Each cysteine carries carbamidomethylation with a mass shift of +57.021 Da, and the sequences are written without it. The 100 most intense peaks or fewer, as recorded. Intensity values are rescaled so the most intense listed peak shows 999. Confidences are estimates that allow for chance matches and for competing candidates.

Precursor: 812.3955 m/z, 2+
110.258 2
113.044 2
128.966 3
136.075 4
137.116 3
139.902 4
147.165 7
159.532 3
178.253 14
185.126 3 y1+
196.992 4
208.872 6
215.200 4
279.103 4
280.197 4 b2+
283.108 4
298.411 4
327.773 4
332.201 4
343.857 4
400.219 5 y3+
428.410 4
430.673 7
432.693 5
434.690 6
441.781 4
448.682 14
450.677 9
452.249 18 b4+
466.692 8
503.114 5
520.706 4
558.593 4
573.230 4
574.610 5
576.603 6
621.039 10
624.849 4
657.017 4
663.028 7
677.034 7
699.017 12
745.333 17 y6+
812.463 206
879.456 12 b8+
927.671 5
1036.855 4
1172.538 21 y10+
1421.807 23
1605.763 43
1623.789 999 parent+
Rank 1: R(+10)LGDLQADSEESQR(+10) (prob. 60%) or anything else (prob. 40%)

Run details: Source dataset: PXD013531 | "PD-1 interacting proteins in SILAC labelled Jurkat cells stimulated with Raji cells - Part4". The sample analysed here came from Homo sapiens. Conditions of this sample: strain: Jurkat T cells with heavy-labelled Raji B cells; material: PD-1-OST affinity-purified complexes from cell lysate; extract: Strep-Tactin affinity purification. Cleaved with trypsin. Spectra from Orbitrap Fusion Lumos. Processing: isotope clusters collapsed and converted to charge 1; other peaks left as measured.